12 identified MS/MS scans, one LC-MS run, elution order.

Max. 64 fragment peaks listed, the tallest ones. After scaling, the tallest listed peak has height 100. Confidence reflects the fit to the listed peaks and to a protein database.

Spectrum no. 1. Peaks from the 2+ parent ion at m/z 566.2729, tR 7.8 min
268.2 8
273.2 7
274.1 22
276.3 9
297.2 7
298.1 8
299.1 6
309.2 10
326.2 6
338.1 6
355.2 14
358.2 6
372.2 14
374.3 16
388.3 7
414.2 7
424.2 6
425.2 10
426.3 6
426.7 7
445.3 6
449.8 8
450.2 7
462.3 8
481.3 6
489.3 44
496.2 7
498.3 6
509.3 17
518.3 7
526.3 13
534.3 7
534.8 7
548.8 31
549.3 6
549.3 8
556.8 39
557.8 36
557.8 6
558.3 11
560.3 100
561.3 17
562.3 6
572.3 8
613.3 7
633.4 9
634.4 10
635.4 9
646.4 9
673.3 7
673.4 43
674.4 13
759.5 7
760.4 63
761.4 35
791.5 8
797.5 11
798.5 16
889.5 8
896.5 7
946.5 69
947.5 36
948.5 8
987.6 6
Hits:
1. GQGESLADQAR (99%)
Molecular formula: C44H74N16O19; Bond coverage: 7 of 10; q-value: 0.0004; Source protein: 12 kDa heat shock protein (HSP12, P22943)
Peak assignments: b4-NH3 at 355.2; b4 at 372.2; y3 at 374.3; y8++ at 445.3; y4 at 489.3; parent-H2O++ at 556.8; y5 at 560.3; y5 isotope at 561.3; b6 at 572.3; y6 at 673.4; y6 isotope at 674.4; y7 at 760.4; y7 isotope at 761.4; y8 at 889.5; y9 at 946.5; y9 isotope at 947.5

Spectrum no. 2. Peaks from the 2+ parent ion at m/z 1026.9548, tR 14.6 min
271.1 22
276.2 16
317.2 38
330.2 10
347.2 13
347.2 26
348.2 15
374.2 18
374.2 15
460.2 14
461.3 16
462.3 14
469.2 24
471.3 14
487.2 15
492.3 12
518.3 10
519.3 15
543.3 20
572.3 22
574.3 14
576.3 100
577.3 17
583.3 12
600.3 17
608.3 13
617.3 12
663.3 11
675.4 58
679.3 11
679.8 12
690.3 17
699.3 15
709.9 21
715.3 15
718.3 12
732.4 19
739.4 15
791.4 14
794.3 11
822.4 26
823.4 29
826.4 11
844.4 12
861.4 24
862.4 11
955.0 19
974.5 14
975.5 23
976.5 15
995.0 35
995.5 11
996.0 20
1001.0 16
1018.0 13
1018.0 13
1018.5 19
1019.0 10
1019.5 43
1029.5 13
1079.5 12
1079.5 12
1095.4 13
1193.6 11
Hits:
1. GSSGLSENEIEQM[Oxidation]VNDAEK (99%)
Molecular formula: C81H133N23O37S; Bond coverage: 12 of 18; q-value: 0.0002; Source protein: Import motor subunit, mitochondrial (SSC1, P0CS90)
Peak assignments: b4-H2O at 271.1; y2 at 276.2; y3-NH3 at 330.2; y3 at 347.2; a5 at 374.2; a6 at 461.3; y4 at 462.3; b6-H2O at 471.3; y5 at 576.3; y5 isotope at 577.3; b7-H2O at 600.3; y6 at 675.4; b8-NH3 at 715.3; y12++ at 718.3; b8 at 732.4; y7 at 822.4; y14++ at 826.4; b9-NH3 at 844.4; b9 at 861.4; b9 isotope at 862.4; y17++ at 955.0; b10 at 974.5; parent-H2O++ at 1018.0; y9 at 1079.5

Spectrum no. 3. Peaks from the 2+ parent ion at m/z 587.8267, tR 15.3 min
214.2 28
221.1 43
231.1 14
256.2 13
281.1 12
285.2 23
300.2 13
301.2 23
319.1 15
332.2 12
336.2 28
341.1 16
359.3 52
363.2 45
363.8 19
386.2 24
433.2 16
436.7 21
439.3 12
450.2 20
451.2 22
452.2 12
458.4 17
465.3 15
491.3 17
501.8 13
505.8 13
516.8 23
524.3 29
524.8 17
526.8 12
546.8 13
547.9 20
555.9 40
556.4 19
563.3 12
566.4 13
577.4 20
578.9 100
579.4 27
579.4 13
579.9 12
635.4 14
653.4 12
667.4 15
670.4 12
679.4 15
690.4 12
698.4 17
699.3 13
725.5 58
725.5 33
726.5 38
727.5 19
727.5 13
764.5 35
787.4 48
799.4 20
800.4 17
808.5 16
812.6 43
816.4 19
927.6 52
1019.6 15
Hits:
1. M[Oxidation]TNSPGLVLVK (98%)
Molecular formula: C51H91N13O16S; Bond coverage: 4 of 10; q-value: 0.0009; Source protein: Aspartyl aminopeptidase 4 (APE4, P38821)
Peak assignments: a2 at 221.1; b2-H2O at 231.1; y3 at 359.3; b3 at 363.2; b4-NH3 at 433.2; b4 at 450.2; y4 at 458.4; parent-H2O++ at 578.9; y7 at 725.5; b8-NH3 at 799.4; y8 at 812.6; b8 at 816.4

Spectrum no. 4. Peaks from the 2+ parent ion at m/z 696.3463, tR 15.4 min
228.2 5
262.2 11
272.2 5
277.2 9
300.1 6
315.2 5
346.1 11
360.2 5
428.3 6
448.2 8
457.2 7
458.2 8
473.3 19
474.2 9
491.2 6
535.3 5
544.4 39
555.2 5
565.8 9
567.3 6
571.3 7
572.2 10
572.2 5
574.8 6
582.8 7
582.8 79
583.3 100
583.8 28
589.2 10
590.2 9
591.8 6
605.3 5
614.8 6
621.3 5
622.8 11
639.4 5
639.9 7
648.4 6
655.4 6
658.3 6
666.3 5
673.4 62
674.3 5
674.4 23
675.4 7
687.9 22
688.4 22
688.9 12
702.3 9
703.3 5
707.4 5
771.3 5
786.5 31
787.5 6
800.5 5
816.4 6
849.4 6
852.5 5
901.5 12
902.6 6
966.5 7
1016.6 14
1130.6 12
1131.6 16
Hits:
1. FNNDDIEANLVK (90%)
Molecular formula: C60H94N16O22; Bond coverage: 8 of 11; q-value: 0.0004; Source protein: Cell division control protein 3 (CDC3, P32457)
Peak assignments: y2-H2O at 228.2; b2 at 262.2; y4 at 473.3; b4 at 491.2; y5 at 544.4; y10++ at 565.8; b5-NH3 at 589.2; y11++ at 622.8; y6-H2O at 655.4; y6 at 673.4; y6 isotope at 674.3; b6-NH3 at 702.3; b6-NH3 isotope at 703.3; y7 at 786.5; y7 isotope at 787.5; y8 at 901.5; y8 isotope at 902.6; y9 at 1016.6; y10 at 1130.6

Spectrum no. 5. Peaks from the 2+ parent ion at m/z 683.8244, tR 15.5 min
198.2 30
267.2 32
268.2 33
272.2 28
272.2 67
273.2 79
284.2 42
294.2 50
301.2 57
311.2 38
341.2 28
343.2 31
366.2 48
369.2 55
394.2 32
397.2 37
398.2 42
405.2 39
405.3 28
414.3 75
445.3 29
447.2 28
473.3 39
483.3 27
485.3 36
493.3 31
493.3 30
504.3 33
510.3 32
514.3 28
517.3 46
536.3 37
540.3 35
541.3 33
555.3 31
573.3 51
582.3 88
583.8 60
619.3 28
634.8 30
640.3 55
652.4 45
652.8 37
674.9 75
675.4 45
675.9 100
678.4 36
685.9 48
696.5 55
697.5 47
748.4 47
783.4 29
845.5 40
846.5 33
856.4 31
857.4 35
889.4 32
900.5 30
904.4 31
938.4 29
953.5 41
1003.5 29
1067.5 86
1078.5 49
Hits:
1. WLNSPEFAQM[Oxidation]K (99%)
Molecular formula: C62H91N15O18S; Bond coverage: 5 of 10; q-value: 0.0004; Source protein: Protein SNQ2 (SNQ2, P32568)
Peak assignments: a2 at 272.2; y2 at 294.2; b3-NH3 at 397.2; y3-NH3 at 405.3; b3 at 414.3; b4-H2O at 483.3; y4 at 493.3; y5 at 640.3; parent-H2O++ at 674.9; y8 at 953.5; y9 at 1067.5

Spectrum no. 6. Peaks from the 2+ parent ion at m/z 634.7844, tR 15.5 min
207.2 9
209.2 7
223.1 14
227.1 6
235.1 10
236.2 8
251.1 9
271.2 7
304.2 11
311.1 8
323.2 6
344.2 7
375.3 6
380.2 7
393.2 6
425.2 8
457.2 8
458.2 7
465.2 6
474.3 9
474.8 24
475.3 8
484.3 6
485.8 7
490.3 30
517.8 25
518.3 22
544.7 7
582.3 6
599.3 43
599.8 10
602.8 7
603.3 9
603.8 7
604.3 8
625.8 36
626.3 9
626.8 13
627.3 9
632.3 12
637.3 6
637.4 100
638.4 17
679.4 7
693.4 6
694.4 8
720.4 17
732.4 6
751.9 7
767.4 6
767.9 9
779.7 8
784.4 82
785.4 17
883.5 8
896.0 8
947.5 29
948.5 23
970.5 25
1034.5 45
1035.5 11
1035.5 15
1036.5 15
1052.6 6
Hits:
1. AYSYM[Oxidation]FDSLR (99%)
Molecular formula: C57H81N13O18S; Bond coverage: 7 of 9; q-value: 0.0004; Source protein: Sphingolipid long chain base-responsive protein LSP1 (LSP1, Q12230)
Peak assignments: a2 at 207.2; b2 at 235.1; y2-NH3 at 271.2; b3-H2O at 304.2; y3 at 375.3; a4 at 457.2; y7++ at 474.3; y4 at 490.3; y8++ at 517.8; y9++ at 599.3; parent-H2O++ at 625.8; b5 at 632.3; y5 at 637.4; y5 isotope at 638.4; y6-NH3 at 767.4; y6 at 784.4; y6 isotope at 785.4; y7 at 947.5; y8 at 1034.5; y8 isotope at 1035.5

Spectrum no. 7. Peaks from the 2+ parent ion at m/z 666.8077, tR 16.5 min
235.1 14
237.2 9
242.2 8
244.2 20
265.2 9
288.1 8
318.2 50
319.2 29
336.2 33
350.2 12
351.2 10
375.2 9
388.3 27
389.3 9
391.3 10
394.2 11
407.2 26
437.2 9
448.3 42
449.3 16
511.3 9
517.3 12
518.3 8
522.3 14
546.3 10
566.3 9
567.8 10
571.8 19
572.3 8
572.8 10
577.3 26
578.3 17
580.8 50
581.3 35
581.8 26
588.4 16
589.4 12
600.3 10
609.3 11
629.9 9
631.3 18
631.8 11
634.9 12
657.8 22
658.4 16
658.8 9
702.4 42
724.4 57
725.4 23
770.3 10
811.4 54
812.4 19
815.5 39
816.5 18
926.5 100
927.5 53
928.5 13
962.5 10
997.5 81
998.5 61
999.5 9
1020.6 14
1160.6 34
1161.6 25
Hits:
1. ATYADSFEGFPK (99%)
Molecular formula: C62H85N13O20; Bond coverage: 10 of 11; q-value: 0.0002; Source protein: Aminopeptidase Y (APE3, P37302)
Peak assignments: y2 at 244.2; b3-H2O at 318.2; b3 at 336.2; y3 at 391.3; b4 at 407.2; y4 at 448.3; y4 isotope at 449.3; b5 at 522.3; y5 at 577.3; y10++ at 580.8; b6 at 609.3; y11++ at 631.3; parent-H2O++ at 657.8; y6 at 724.4; y6 isotope at 725.4; y7 at 811.4; y7 isotope at 812.4; y8 at 926.5; y8 isotope at 927.5; y9 at 997.5; y9 isotope at 998.5; y10 at 1160.6; y10 isotope at 1161.6

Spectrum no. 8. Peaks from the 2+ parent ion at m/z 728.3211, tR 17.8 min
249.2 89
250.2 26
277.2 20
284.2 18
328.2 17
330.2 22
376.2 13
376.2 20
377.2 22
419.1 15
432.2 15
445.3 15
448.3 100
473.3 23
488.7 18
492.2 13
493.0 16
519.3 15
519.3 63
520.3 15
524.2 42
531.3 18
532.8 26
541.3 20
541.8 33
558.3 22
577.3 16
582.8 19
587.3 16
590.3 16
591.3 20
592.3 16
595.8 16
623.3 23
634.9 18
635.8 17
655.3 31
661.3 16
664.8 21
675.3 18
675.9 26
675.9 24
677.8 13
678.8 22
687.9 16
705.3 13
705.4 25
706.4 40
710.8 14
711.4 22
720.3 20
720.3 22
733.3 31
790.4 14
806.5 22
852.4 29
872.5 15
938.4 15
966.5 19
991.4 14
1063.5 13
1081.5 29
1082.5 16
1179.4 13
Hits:
1. EFVNNM[Oxidation]WAWDK (99%)
Molecular formula: C67H90N16O19S; Bond coverage: 7 of 10; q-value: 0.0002; Source protein: Elongation factor 1-gamma 2 (TEF4, P36008)
Peak assignments: a2 at 249.2; b2 at 277.2; b3 at 376.2; y3 at 448.3; b4-NH3 at 473.3; y4 at 519.3; y4 isotope at 520.3; b5-NH3 at 587.3; y9++ at 590.3; y5 at 705.4; b6-H2O at 733.3; y6 at 852.4; y7 at 966.5; b8-NH3 at 991.4; y8-NH3 at 1063.5; y9 at 1179.4

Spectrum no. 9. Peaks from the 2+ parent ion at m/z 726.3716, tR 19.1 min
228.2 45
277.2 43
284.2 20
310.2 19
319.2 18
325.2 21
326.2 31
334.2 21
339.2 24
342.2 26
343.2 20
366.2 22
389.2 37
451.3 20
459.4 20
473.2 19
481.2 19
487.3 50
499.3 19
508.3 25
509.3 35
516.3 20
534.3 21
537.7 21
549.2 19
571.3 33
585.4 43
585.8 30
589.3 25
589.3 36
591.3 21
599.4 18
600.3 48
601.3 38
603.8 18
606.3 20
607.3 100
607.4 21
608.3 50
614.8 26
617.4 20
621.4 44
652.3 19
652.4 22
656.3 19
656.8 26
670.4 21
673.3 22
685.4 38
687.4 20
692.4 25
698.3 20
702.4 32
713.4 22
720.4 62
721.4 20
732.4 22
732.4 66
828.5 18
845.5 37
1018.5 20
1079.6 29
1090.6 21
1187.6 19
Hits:
1. GVTSYVIDTGVNIN (90%)
Molecular formula: C63H102N16O23; Bond coverage: 6 of 13; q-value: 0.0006; Source protein: Cerevisin (PRB1, P09232)
Peak assignments: y2-H2O at 228.2; y3-H2O at 342.2; y4 at 459.4; y5-NH3 at 499.3; b5 at 508.3; y5 at 516.3; b6-H2O at 589.3; y6-H2O at 599.4; b6 at 607.3; y6 at 617.4; b7-H2O at 702.4; b7 at 720.4; b7 isotope at 721.4; y7 at 732.4; y8-NH3 at 828.5; y8 at 845.5; y10-NH3 at 1090.6

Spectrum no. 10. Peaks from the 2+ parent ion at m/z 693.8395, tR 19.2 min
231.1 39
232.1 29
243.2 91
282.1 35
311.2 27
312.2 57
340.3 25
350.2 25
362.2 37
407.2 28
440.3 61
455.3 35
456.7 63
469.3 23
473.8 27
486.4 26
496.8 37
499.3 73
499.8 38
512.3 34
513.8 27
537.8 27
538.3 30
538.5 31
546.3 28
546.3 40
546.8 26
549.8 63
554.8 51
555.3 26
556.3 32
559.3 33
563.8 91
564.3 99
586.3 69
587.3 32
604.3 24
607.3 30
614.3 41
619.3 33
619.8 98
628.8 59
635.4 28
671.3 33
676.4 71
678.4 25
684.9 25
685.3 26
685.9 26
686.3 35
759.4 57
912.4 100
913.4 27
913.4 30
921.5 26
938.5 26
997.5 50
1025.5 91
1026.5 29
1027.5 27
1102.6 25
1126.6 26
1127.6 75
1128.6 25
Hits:
1. YWVHPDNITEL (95%)
Molecular formula: C65H91N15O19; Bond coverage: 6 of 10; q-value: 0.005; Source protein: Vacuolar transporter chaperone complex subunit 4 (VTC4, P47075)
Peak assignments: b2 at 350.2; y3 at 362.2; b4 at 586.3; b4 isotope at 587.3; parent-H2O++ at 684.9; b7 at 912.4; b7 isotope at 913.4; y8-NH3 at 921.5; y8 at 938.5; b8 at 1025.5; b8 isotope at 1026.5; b9 at 1126.6

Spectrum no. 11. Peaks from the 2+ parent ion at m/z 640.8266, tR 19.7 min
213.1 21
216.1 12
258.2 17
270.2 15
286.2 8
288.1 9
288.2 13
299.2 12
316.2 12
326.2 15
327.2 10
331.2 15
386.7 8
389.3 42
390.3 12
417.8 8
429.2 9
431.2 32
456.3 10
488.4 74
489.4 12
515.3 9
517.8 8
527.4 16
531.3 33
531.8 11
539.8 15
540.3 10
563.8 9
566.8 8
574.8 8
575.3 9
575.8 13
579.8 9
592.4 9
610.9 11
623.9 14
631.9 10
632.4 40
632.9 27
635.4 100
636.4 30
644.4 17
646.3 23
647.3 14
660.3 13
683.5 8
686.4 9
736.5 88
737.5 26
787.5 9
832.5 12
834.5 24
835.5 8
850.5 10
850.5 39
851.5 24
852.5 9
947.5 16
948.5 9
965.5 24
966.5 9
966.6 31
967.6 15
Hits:
1. DSLDNTFVTRL (99%)
Molecular formula: C55H89N15O20; Bond coverage: 8 of 10; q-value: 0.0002; Source protein: Small ribosomal subunit protein eS4B (RPS4B, P0CX36)
Peak assignments: y2-H2O at 270.2; y2 at 288.2; b3 at 316.2; y3 at 389.3; y3 isotope at 390.3; b4 at 431.2; y4 at 488.4; y4 isotope at 489.4; y9++ at 539.8; parent-H2O++ at 631.9; y5 at 635.4; y5 isotope at 636.4; b6 at 646.3; y6 at 736.5; y6 isotope at 737.5; y7-H2O at 832.5; y7 at 850.5; y7 isotope at 851.5; y8-H2O at 947.5; y8 at 965.5; y8 isotope at 966.5

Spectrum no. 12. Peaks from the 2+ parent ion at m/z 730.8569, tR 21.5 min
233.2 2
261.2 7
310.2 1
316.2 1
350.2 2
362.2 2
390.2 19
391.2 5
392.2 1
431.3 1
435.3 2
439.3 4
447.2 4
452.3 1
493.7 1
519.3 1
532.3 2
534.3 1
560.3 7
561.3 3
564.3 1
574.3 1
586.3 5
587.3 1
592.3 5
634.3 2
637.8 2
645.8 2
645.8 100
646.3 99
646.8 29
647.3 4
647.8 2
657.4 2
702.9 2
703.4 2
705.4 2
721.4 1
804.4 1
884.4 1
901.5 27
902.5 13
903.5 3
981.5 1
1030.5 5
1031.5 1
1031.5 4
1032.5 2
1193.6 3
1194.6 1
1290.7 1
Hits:
1. GLPYEPFAFEYK (90%)
Molecular formula: C73H97N13O19; Bond coverage: 7 of 11; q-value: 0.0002; Source protein: V-type proton ATPase subunit a, vacuolar isoform (VPH1, P32563)
Peak assignments: y2 at 310.2; y3 at 439.3; b5 at 560.3; b5 isotope at 561.3; y4 at 586.3; y4 isotope at 587.3; y10++ at 645.8; y7 at 901.5; y7 isotope at 902.5; y8 at 1030.5; y8 isotope at 1031.5; y9 at 1193.6; y9 isotope at 1194.6

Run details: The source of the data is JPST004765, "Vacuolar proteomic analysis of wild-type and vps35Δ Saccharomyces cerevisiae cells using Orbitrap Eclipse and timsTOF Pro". The biological material was derived from Saccharomyces cerevisiae. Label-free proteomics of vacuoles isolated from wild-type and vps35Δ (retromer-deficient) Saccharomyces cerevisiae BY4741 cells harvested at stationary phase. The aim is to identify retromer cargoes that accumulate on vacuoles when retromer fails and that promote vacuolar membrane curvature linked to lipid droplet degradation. The sample: strain: BY4741; material: isolated vacuoles; genotype: wild type; time: stationary phase. Cleaved with trypsin. Expect fragment mass errors of up to 0.5 m/z.